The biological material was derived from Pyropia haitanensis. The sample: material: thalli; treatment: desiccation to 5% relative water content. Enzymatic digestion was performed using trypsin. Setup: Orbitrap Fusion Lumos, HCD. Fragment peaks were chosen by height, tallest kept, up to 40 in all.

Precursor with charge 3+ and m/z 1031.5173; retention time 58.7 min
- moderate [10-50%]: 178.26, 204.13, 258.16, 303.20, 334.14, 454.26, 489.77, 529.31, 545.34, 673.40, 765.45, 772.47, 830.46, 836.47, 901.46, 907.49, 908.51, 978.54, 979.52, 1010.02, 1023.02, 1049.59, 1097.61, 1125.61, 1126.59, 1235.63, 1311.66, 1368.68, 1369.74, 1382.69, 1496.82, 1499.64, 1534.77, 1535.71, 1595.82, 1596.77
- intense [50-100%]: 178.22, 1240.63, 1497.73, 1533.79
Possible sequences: {"TRPPEAIAAAFDAGQVDFGENYVQELVGK": 0.99}
Molecular formula: C138H210N36O45
Monoisotopic mass: 3091.5251 Da
Precursor mass error: +1.6 ppm
Share of listed intensity explained: 51%
Order not fixed by the main ion series: T1-A8, G19-Y22, E25-L26, G28-K29
Fragment ions: 204.13 -> y2 | 303.20 -> y3 | 334.14 -> internal AFD | 454.26 -> b9(2+) | 489.77 -> b10(2+) | 545.34 -> y5 | 673.40 -> y6 | 772.47 -> y7 | 836.47 -> b8 | 907.49 -> b9 | 978.54 -> b10 | 1097.61 -> a11 | 1125.61 -> b11 | 1235.63 -> y11 | 1240.63 -> b12 | 1311.66 -> b13 | 1368.68 -> b14 | 1382.69 -> y12 | 1497.73 -> y13 | 1595.82 -> b16 | 1596.77 -> y14